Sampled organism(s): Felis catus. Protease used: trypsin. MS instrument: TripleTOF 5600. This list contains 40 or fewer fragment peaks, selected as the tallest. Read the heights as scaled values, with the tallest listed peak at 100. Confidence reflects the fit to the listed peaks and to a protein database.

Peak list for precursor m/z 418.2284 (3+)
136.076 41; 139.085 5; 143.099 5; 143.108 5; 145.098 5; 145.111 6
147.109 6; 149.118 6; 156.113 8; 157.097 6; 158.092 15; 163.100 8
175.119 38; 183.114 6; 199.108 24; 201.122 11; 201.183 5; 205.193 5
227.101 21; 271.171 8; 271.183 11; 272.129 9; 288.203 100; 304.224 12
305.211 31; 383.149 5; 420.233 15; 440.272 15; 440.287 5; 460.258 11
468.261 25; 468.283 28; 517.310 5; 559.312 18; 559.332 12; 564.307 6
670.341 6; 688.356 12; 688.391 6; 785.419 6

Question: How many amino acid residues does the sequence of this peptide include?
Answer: It contains 8 residues.

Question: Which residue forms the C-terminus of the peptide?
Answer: R, arginine.

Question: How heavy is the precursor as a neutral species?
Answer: That works out to 1251.663 Da: (m/z − 1.00728) × 3.

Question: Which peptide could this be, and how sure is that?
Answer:
* (itraq8)-YPEVGDLR (confident)

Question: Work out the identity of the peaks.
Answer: 136.076 Y immonium, 157.097 internal-VG, 158.092 y1-NH3, 175.119 y1, 199.108 internal-PE-CO, 227.101 internal-PE, 271.171 y2-NH3, 288.203 y2, 305.211 tag ion, 440.287 a1, 460.258 y4, 468.283 b1, 559.312 y5, 670.341 y6-H2O, 688.356 y6, 785.419 y7

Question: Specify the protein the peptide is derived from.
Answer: Transmembrane protein 43 (TMEM43, A0ABI7XBY5), residues 233 to 240.

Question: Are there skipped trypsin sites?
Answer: No missed sites.

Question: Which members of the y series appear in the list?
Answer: y1, y2, y4, y5, y6 and y7.

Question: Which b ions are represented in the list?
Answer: b1.